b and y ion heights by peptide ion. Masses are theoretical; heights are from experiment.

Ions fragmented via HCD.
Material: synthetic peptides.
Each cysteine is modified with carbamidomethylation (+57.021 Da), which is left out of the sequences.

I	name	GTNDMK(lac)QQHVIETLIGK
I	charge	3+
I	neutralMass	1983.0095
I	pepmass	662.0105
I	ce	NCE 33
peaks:
147.1128 [771] (y1)
159.0764 [203] (b2)
204.1343 [1000] (y2)
273.1194 [127] (b3)
317.2183 [259] (y3)
360.1551 [75] (b6^2)
388.1463 [59] (b4)
430.3024 [76] (y4)
505.3057 [103] (y9^2)
531.3501 [62] (y5)
633.3643 [89] (y11^2)
662.8193 [115] (b11^2)
733.4223 [500] (y12^2)
773.4767 [259] (y7)
798.9425 [161] (y13^2)
856.4560 [171] (y14^2)
872.5452 [156] (y8)
913.4775 [181] (y15^2)
1009.6041 [146] (y9)
1265.7212 [86] (y11)
END

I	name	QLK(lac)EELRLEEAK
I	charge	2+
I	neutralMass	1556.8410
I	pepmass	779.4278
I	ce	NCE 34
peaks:
147.1128 [516] (y1)
218.1499 [23] (y2)
242.1499 [245] (b2)
347.1925 [747] (y3)
442.2660 [499] (b3)
476.2351 [1000] (y4)
485.2718 [104] (b7^2)
571.3086 [153] (b4)
700.3512 [188] (b5)
813.4352 [59] (b6)
END

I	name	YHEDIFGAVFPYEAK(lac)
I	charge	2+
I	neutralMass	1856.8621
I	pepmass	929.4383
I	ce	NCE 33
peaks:
110.0706 [383] (H immonium)
301.1295 [672] (b2)
430.1721 [507] (b3)
545.1990 [897] (b4)
658.2831 [587] (b5)
805.3515 [1000] (b6)
862.3730 [96] (b7)
933.4101 [503] (b8)
END

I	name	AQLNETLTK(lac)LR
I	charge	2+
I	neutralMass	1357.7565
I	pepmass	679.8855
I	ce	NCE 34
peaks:
175.1190 [283] (y1)
200.1030 [938] (b2)
288.2030 [620] (y2)
313.1870 [114] (b3)
402.2529 [12] (y6^2)
427.2299 [14] (b4)
488.3191 [139] (y3)
556.2725 [46] (b5)
589.3668 [362] (y4)
657.3203 [13] (b6)
702.4509 [379] (y5)
803.4985 [712] (y6)
932.5411 [496] (y7)
1046.5841 [1000] (y8)
1159.6681 [983] (y9)
END

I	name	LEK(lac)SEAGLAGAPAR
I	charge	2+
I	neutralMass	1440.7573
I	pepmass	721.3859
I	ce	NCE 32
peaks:
175.1190 [335] (y1)
243.1339 [344] (b2)
246.1561 [115] (y2)
328.1979 [79] (y7^2)
343.2088 [676] (y3)
394.1953 [140] (b7^2)
414.2459 [184] (y4)
443.2500 [576] (b3)
471.2674 [684] (y5)
486.2558 [23] (b9^2)
530.2820 [123] (b4)
542.3045 [746] (y6)
600.3226 [106] (y12^2)
634.3301 [13] (b13^2)
655.3886 [215] (y7)
659.3246 [49] (b5)
664.8439 [26] (y13^2)
712.4100 [966] (y8)
730.3618 [26] (b6)
783.4471 [819] (y9)
787.3832 [16] (b7)
900.4673 [24] (b8)
912.4897 [409] (y10)
971.5044 [17] (b9)
999.5218 [1000] (y11)
1099.5630 [3] (b11)
1199.6378 [302] (y12)
END

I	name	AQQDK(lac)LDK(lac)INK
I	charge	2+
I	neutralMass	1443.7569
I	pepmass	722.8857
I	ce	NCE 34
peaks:
147.1128 [746] (y1)
200.1030 [1000] (b2)
261.1557 [789] (y2)
328.1616 [138] (b3)
374.2398 [414] (y3)
443.1885 [121] (b4)
574.3559 [485] (y4)
623.3379 [108] (y9^2)
649.8329 [78] (b10^2)
689.3828 [873] (y5)
802.4669 [791] (y6)
1002.5830 [563] (y7)
1117.6100 [827] (y8)
1245.6685 [507] (y9)
END

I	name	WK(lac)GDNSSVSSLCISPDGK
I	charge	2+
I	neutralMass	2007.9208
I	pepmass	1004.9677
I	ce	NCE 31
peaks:
147.1128 [197] (y1)
204.1343 [301] (y2)
319.1612 [162] (y3)
387.2027 [710] (b2)
416.2140 [705] (y4)
444.2242 [294] (b3)
503.2460 [1000] (y5)
559.2511 [82] (b4)
616.3301 [267] (y6)
673.2940 [178] (b5)
725.8458 [20] (y14^2)
776.3607 [154] (y7)
783.3593 [95] (y15^2)
903.4042 [13] (b16^2)
946.4265 [71] (b8)
976.4768 [119] (y9)
1033.4585 [25] (b9)
1120.4906 [95] (b10)
1565.7112 [21] (y15)
1622.7327 [11] (y16)
END

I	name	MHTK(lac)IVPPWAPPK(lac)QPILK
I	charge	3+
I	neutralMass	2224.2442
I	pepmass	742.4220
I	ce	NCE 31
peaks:
147.1128 [262] (y1)
187.1441 [34] (y3^2)
260.1969 [122] (y2)
269.1067 [72] (b2)
370.1544 [16] (b3)
373.2809 [3] (y3)
391.7151 [95] (b6^2)
440.2415 [348] (b7^2)
448.2842 [81] (y7^2)
470.3337 [55] (y4)
488.7679 [13] (b8^2)
496.8106 [1000] (y8^2)
532.3292 [9] (y9^2)
570.2704 [163] (b4)
598.3923 [16] (y5)
617.3260 [89] (b10^2)
625.3688 [20] (y10^2)
665.8525 [4] (b11^2)
683.3545 [217] (b5)
722.4216 [100] (y12^2)
782.4229 [641] (b6)
798.5084 [4] (y6)
878.4662 [9] (b14^2)
879.4757 [66] (b7)
895.5612 [198] (y7)
926.9926 [7] (b15^2)
976.5284 [10] (b8)
992.6139 [594] (y8)
1063.6510 [35] (y9)
1162.6078 [15] (b9)
1233.6449 [61] (b10)
1249.7303 [29] (y10)
1346.7831 [26] (y11)
1542.9043 [10] (y13)
END

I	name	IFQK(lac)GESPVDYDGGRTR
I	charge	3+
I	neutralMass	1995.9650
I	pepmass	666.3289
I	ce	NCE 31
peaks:
175.1190 [760] (y1)
261.1598 [244] (b2)
273.6590 [132] (y5^2)
295.1708 [17] (b4^2)
331.1725 [20] (y6^2)
389.2183 [80] (b3)
412.7041 [260] (y7^2)
470.2176 [93] (y8^2)
480.2453 [5] (b8^2)
546.3107 [271] (y5)
568.2782 [232] (y10^2)
589.3344 [77] (b4)
611.7942 [369] (y11^2)
661.3376 [17] (y6)
676.3155 [115] (y12^2)
704.8262 [1000] (y13^2)
804.8843 [705] (y14^2)
824.4009 [146] (y7)
862.4305 [22] (b7)
868.9136 [488] (y15^2)
939.4279 [13] (y8)
942.4478 [154] (y16^2)
959.4833 [26] (b8)
1135.5491 [4] (y10)
1173.5786 [7] (b10)
1222.5811 [2] (y11)
END

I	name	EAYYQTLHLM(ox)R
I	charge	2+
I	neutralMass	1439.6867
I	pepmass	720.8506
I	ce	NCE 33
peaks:
175.1190 [754] (y1)
201.0870 [1000] (b2)
322.1544 [147] (y2)
364.1503 [834] (b3)
435.2384 [392] (y3)
457.7475 [84] (y7^2)
527.2136 [64] (b4)
539.2791 [406] (y8^2)
572.2973 [801] (y4)
620.8108 [297] (y9^2)
685.3814 [443] (y5)
786.4291 [902] (y6)
914.4877 [808] (y7)
1077.5510 [610] (y8)
1240.6143 [188] (y9)
END

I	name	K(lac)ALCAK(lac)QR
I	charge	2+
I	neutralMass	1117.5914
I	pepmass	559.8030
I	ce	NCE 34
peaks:
175.1190 [1000] (y1)
272.1605 [201] (b2)
303.1775 [53] (y2)
385.2445 [158] (b3)
503.2936 [66] (y3)
574.3307 [70] (y4)
616.3123 [82] (b5)
END